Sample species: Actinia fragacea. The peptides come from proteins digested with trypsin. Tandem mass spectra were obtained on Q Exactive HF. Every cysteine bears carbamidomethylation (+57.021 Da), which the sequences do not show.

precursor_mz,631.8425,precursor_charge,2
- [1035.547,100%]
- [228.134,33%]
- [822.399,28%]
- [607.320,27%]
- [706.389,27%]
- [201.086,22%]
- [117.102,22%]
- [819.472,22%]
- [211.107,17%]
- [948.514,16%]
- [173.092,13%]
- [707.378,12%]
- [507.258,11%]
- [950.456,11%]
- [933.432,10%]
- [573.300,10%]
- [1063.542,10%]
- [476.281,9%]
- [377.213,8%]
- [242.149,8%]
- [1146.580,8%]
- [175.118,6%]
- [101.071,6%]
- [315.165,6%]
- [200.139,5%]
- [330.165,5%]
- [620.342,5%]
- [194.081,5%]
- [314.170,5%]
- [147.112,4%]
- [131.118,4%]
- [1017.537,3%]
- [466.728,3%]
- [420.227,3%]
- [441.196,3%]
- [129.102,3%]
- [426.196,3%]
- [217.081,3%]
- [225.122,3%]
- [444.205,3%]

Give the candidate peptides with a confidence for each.
VQSELVMVTTR - high, 99%

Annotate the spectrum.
{"101.071": "imm. Q", "175.118": "y1", "200.139": "a2", "211.107": "b2-NH3", "217.081": "SE internal", "228.134": "b2", "315.165": "b3", "330.165": "SEL internal", "377.213": "y3", "426.196": "b4-H2O", "444.205": "b4", "476.281": "y4", "573.300": "y10-H2O^2", "607.320": "y5", "706.389": "y6", "819.472": "y7", "948.514": "y8", "1017.537": "y9-H2O", "1035.547": "y9", "1146.580": "y10-NH3"}